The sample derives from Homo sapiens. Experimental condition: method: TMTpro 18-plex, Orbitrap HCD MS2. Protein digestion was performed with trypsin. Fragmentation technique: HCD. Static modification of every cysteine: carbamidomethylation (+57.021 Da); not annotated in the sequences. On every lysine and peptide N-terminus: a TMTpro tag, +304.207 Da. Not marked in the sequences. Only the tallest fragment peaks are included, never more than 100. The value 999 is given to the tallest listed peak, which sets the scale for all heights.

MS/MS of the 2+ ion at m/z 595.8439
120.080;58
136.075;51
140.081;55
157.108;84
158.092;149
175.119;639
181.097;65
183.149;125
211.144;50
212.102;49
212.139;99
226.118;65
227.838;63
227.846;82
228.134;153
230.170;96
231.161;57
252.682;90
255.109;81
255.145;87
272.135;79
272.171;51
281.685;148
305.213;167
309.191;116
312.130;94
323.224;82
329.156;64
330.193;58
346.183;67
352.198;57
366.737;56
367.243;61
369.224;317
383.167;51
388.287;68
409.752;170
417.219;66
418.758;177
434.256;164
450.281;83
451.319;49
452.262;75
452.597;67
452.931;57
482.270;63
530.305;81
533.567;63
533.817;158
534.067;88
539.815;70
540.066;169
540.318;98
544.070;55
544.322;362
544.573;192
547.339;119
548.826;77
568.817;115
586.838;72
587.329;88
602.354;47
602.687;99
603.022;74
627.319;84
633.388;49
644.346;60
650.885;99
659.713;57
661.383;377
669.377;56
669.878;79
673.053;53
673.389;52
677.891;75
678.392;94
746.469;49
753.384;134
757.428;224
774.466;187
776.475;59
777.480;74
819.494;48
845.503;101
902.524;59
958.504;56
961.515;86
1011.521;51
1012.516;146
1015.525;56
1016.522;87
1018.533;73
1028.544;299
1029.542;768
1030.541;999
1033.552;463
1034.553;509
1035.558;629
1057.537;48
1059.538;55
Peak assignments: 175.119 y(1) +R | 346.183 y(3) +GN | 417.219 y(4) +A | 530.305 y(5) +L | 644.346 y(6) +N | 757.428 y(7) +L | 434.256 b(1) +E | 547.339 b(2) +L | 661.383 b(3) +N | 774.466 b(4) +L | 845.503 b(5) +A | 902.524 b(6) +G | 157.108 y(1)-H2O | 158.092 y(1)-NH3 | 272.135 y(2)-NH3 | 329.156 y(3)-NH3 | 627.319 y(6)-NH3 | 633.388 a(3) | 746.469 a(4) | 586.838 parent-H2O++ | 587.329 parent-NH3++ | 305.213 intact tag
Interpretation: ELNLAGNR (firm)
Calculated mass: 1189.6740 Da; Precursor error: -0.6 ppm; Matched intensity: 23%; Bonds covered: 7 of 7; Protein: Leucine-rich repeats and immunoglobulin-like domains protein 1 (LRIG1, Q96JA1); Species: Homo sapiens